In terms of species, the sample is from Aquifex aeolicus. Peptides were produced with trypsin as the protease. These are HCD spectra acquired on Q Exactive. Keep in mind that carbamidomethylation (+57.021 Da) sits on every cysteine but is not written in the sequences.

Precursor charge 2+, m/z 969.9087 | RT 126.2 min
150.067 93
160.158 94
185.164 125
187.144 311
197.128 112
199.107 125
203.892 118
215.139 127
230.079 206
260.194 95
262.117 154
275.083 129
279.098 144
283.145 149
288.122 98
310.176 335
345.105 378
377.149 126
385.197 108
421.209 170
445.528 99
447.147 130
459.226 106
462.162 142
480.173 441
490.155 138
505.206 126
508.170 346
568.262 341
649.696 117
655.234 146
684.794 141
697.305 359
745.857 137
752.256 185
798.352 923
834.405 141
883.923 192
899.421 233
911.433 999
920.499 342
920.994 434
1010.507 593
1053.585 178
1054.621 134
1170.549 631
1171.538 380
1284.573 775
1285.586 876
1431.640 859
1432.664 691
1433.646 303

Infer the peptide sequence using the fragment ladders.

The precursor at m/z 969.9087, charge 2+, has a neutral mass of 1937.803 Da.

y series (read from the C-terminus; start 19.018, water plus a proton):
y2 310.176: +291.158 = tentatively K + Y, order unknown
y4 568.262: +258.086 = perhaps E + E
y5 697.305: +129.043 = E
y6 798.352: +101.047 = T
y7 911.433: +113.081 = L/I
y8 1010.507: +99.074 = V
y9 1170.549: +160.042 = C(+57.02)
y10 1284.573: +114.024 = N
y11 1431.640: +147.067 = F
Delta mass, final y ion to intact peptide (MH+): 507.17 = a gap (residues unknown)

Reading from the N-terminal end, the b series starts at a proton (1.007):
b 230.079: +229.072 = tentatively D + N, order unknown
b 345.105: +115.026 = D
b 508.170: +163.065 = Y
b 655.234: +147.064 = F

Combined: <229.072>DYFNCVLTE<258.086><291.158>. These steps give only the mass of each gap. L stands for leucine or isoleucine, which have the same mass.

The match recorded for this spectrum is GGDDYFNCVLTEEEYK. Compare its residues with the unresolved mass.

229.072 Da is GGD, whose residues add up to 229.070.
258.086 Da is EE, whose residues add up to 258.085.
291.158 Da is YK, whose residues add up to 291.158.
Peptide mass: 1937.799 Da (calculated).

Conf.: 99%
Interpreted peaks:
y(2) 310.176
y(4) 568.262
y(5) 697.305
y(6) 798.352
y(7) 911.433
y(8) 1010.507
y(9) 1170.549
y(10) 1284.573
y(11) 1431.640
b(3) 230.079
b(4) 345.105
b(5) 508.170
b(6) 655.234
y(3)-H2O 421.209
b(5)-H2O 490.155
b(7)-NH3 752.256
a(5) 480.173
int(LT-CO) 187.144
int(LT-H2O) 197.128
int(LT) 215.139
int(FN) 262.117
int(NC) 275.083
int(DY) 279.098
y(10) 13C 1285.586